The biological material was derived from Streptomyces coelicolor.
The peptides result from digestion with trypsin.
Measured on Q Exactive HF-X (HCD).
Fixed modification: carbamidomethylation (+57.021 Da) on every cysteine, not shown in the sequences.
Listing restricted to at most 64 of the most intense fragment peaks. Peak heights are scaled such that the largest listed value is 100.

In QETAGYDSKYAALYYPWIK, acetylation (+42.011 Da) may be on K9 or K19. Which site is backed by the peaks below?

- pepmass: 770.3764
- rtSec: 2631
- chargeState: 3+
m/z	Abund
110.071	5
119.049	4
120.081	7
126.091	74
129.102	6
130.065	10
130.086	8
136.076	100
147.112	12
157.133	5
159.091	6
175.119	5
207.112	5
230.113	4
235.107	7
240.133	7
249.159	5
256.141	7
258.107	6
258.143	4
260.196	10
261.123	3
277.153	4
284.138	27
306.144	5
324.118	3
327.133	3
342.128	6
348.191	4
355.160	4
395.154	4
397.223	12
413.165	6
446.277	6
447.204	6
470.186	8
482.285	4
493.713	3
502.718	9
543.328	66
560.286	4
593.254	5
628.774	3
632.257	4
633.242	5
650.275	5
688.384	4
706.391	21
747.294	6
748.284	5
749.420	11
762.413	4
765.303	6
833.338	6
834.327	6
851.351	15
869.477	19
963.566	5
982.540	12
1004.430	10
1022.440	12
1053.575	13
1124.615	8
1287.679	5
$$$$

The modification is placed on K9, which gives QETAGYDSK(ac)YAALYYPWIK. Take y4 at 543.328, y5 at 706.391 and y8 at 1053.575: this evidence fits K9 and not K19.

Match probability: 99%
Fragment annotation: imm K(ac)-NH3 (126.091), y1-H2O (129.102), y1-NH3 (130.086), imm Y (136.076), y1 (147.112), imm W (159.091), int(YA-CO) (207.112), a2 (230.113), int(YA) (235.107), int(SK(ac)-H2O) (240.133), int(LY-CO) (249.159), b2 (258.107), int(SK(ac)) (258.143), y2 (260.196), int(YP) (261.123), int(LY) (277.153), int(PW) (284.138), int(YAA) (306.144), int(YY) (327.133), b3-NH3 (342.128), int(ALY) (348.191), int(PWI) (397.223), b4-NH3 (413.165), y3 (446.277), int(YPW) (447.204), b5-NH3 (470.186), b9-H2O(2+) (502.718), y4 (543.328), int(YPWI) (560.286), b10(2+) (593.254), b11(2+) (628.774), b6 (650.275), y5 (706.391), b7-H2O (747.294), b7-NH3 (748.284), b7 (765.303), b8-H2O (834.327), y7 (982.540), b9-H2O (1004.430), b9 (1022.440), y8 (1053.575), y9 (1124.615), y10 (1287.679)